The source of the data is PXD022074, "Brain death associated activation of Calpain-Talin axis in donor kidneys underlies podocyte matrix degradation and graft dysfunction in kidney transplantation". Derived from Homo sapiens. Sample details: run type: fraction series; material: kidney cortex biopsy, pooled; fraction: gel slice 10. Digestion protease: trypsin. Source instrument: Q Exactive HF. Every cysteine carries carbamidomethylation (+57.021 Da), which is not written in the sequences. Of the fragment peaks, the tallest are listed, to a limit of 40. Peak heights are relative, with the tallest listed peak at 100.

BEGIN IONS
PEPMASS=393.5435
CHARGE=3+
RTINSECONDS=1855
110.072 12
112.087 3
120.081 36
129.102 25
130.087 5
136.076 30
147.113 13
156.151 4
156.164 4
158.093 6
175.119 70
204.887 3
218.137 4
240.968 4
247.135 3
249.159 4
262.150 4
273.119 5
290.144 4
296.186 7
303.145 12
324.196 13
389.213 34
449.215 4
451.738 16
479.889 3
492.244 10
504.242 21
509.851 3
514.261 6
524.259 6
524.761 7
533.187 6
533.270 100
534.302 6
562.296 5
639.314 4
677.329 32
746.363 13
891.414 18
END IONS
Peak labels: y1 +R at 175.119, y2 +D at 290.144, y3 +V at 389.213, y4 +D at 504.242, y6 +EI at 746.363, y7++ +R at 451.738, y8++ +Y at 533.270, b4 at 562.296, y1-NH3 at 158.093, y2-NH3 at 273.119, y8-H2O++ at 524.259, y8-NH3++ at 524.761, a2 at 249.159, a4 at 534.302, internal YRE at 449.215, internal REID at 514.261, Imm-R-NH3 at 112.087, Imm-Y at 136.076
Top candidate: IYREIDVDR (prob. 99%)
Chemical formula: C51H83N15O17
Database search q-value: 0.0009
Protein's organism: Homo sapiens
Residues the ladder does not order: none